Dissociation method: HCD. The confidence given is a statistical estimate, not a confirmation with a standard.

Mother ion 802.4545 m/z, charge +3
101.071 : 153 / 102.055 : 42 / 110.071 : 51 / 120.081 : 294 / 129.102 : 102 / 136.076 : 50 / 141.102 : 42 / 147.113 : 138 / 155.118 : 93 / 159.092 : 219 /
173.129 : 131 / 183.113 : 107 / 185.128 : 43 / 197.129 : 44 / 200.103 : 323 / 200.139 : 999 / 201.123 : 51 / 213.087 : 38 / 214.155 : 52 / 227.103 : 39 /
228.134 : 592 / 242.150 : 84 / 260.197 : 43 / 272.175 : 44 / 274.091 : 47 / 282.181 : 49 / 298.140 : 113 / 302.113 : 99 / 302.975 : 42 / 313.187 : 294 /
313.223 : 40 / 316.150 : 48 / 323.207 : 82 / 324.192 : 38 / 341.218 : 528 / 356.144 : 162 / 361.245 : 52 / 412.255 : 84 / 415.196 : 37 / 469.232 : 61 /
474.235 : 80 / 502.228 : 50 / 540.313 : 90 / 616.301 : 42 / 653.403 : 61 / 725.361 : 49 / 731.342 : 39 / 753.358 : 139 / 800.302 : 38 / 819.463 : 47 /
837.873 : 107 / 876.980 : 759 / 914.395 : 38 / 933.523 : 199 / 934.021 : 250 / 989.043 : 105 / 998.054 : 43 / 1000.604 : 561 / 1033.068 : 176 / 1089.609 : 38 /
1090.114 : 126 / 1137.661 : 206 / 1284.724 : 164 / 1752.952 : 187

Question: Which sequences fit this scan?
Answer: NLLAQLPEELFHPLTSLQTLK
Estimated confidence: almost certain, 99%

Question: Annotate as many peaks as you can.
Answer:
200.139	a(2)
876.980	y(15)++
228.134	b(2)
1000.604	y(9)
341.218	b(3)
200.103	int AQ
120.081	imm F
313.187	int LAQ
934.021	y(16)++ isotope
1137.661	y(10)
933.523	y(16)++
1752.952	y(15)
1033.068	y(18)++
1284.724	y(11)
356.144	int PEE
101.071	imm Q
753.358	int PEELFH
147.113	y(1)
173.129	int SL-CO
183.113	int SL-H2O
989.043	y(17)-NH3++
129.102	y(1)-H2O
540.313	b(5)
412.255	b(4)
242.150	int QL
323.207	b(3)-H2O
469.232	int LPEE
653.403	b(6)
214.155	int QL-CO
361.245	y(3)
201.123	int SL
110.071	imm H
185.128	int LA
260.197	y(2)
102.055	imm E
616.301	int PEELF
313.223	a(3)
227.103	int PE
324.192	b(3)-NH3
1089.609	y(19)++

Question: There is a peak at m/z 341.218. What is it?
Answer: It is b(3) at m/z 341.218: the first 3 residues (NLL), charge 1+.